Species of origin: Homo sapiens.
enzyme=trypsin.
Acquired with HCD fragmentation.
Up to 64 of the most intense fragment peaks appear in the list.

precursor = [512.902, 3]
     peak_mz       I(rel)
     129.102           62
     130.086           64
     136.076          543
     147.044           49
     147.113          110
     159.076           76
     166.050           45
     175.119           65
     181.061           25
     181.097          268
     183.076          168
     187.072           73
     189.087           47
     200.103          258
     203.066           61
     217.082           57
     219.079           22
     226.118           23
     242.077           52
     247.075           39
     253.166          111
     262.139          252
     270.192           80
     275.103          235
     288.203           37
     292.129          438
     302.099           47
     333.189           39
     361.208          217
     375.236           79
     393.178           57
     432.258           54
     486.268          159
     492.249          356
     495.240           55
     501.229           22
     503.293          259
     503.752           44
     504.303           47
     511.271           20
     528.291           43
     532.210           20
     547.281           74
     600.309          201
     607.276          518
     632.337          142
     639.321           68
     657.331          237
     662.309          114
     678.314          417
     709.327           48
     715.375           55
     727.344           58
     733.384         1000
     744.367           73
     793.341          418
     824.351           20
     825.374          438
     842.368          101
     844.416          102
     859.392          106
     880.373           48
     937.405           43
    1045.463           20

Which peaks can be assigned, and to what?
  129.102 y1-H2O+
  130.086 y1-NH3+
  147.113 y1+
  159.076 int. DA-CO
  187.072 int. DA
  189.087 int. SE-CO
  203.066 int. SD
  217.082 int. SE
  219.079 int. DM-CO
  247.075 int. DM
  253.166 b2-NH3+
  262.139 y2+
  270.192 b2+
  302.099 int. DAD
  361.208 y3+
  486.268 b4+
  492.249 y4+
  600.309 b5+
  607.276 y5+
  639.321 b6-H2O+
  657.331 b6+
  678.314 y6+
  727.344 b7-NH3+
  744.367 b7+
  793.341 y7+
  842.368 b8-NH3+
  859.392 b8+
  880.373 y8+
  1045.463 b10+

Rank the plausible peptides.
- LRSENGSDADMVDK	secure

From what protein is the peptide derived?
Zinc finger matrin-type protein 4 (ZMAT4, Q9H898), residues 60 to 73.